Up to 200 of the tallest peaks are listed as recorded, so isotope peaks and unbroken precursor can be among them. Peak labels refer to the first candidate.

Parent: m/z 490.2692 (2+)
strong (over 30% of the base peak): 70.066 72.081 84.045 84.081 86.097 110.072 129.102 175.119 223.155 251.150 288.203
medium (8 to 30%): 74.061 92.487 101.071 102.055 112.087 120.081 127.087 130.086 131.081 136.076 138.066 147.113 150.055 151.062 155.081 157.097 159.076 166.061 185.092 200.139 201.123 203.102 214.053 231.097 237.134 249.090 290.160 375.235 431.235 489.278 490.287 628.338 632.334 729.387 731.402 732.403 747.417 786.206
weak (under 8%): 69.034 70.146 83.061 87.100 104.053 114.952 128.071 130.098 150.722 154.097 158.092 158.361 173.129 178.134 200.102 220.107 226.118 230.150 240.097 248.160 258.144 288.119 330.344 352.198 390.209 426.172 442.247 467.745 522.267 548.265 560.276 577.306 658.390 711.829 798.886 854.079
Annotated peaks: 175.119 -> y1+, 288.203 -> y2+, 628.338 -> y6+, 729.387 -> y7+, 251.150 -> b2+, 352.198 -> b3+, 577.306 -> b6+, 158.092 -> y1-NH3+, 431.235 -> b4-H2O+, 223.155 -> a2+, 226.118 -> internal PAG, 70.066 -> Imm-P, 74.061 -> Imm-T, 86.097 -> Imm-L/I, 110.072 -> Imm-H, 112.087 -> Imm-R-NH3, 87.100 -> Imm-L/I 13C
Match: HLTPAGDLR
How sure: very strong
Lower-ranked matches: none found
Modified residues: none | Formula: C42H70N14O13 | Monoisotopic mass: 978.5247 Da | Matched intensity: 37% | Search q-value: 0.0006 | Species: Sparus aurata

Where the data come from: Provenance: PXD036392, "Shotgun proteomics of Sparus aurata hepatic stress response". Source species: Sparus aurata. Protease used: trypsin. Note that the instrument was Q Exactive.